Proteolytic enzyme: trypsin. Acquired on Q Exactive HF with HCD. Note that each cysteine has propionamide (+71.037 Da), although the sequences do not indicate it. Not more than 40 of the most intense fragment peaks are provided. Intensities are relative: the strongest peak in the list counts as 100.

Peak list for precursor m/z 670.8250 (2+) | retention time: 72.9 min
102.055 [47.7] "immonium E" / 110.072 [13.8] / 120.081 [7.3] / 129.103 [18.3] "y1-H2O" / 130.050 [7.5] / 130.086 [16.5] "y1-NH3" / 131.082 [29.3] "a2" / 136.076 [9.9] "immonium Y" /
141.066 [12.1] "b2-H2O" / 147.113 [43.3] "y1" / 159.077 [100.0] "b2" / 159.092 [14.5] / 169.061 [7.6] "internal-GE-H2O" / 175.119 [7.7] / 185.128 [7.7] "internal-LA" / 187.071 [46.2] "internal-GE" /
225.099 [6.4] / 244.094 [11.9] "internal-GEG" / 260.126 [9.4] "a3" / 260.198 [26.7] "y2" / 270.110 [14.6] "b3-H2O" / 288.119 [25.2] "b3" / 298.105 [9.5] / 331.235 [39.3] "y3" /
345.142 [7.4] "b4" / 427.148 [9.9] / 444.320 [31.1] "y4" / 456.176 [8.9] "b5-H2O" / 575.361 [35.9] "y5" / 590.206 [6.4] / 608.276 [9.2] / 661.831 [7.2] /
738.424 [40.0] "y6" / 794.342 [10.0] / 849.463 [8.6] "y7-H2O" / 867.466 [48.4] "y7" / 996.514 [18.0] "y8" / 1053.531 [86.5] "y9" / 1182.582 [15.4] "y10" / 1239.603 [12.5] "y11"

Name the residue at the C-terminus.
K = lysine.

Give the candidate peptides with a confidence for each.
TGEGEEYMLALK
Conf.: secure

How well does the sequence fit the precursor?
m/z (calc) = 670.8238; error = +1.8 ppm.

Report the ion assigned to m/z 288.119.
Identity of m/z 288.119: b3 - the first 3 residues (TGE), charge 1+.

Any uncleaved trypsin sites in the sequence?
Zero missed sites.